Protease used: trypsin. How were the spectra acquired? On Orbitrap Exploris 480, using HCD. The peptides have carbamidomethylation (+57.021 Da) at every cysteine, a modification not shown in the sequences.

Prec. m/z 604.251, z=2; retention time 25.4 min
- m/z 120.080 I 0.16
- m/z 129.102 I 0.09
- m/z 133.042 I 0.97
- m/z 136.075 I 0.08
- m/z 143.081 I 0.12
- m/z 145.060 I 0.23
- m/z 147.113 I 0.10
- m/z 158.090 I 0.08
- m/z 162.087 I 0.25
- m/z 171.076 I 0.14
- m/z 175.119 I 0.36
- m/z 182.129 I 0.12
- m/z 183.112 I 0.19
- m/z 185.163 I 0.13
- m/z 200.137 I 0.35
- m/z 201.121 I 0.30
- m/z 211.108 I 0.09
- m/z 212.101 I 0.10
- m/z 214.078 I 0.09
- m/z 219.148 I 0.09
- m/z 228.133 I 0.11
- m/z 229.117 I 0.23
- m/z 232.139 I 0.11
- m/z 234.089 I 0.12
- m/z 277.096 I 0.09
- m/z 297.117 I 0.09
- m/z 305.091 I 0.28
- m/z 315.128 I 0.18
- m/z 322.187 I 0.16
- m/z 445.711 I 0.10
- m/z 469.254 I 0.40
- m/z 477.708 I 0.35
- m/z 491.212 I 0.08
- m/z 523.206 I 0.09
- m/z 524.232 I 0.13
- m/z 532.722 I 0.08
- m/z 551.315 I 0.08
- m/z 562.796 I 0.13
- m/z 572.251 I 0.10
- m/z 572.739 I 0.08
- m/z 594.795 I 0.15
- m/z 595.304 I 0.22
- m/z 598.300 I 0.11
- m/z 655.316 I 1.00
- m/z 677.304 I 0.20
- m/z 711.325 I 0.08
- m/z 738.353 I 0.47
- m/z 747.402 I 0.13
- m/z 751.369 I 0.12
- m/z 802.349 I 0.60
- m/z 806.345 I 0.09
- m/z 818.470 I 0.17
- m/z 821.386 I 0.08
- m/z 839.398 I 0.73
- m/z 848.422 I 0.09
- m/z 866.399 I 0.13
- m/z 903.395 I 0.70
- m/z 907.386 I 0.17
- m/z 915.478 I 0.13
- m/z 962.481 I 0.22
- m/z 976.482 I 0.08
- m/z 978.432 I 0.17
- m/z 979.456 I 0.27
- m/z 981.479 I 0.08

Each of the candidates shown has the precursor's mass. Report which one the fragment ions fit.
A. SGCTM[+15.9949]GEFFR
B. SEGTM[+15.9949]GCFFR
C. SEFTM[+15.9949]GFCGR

Best fit: A
Tally of matched b and y ions: 9 for A, 3 for B and 2 for C.

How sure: strong, 90%
Interpreted peaks: 655.32 = y5, 133.04 = imm(C(cam)), 839.40 = y7-CH4SO, 903.40 = y7, 802.35 = y6, 738.35 = y6-CH4SO, 469.25 = y3, 175.12 = y1, 305.09 = b3, 145.06 = b2, 322.19 = y2, 120.08 = imm(F), 598.30 = y4, 277.10 = a3, 523.21 = y8-H2O^2, 158.09 = y1-NH3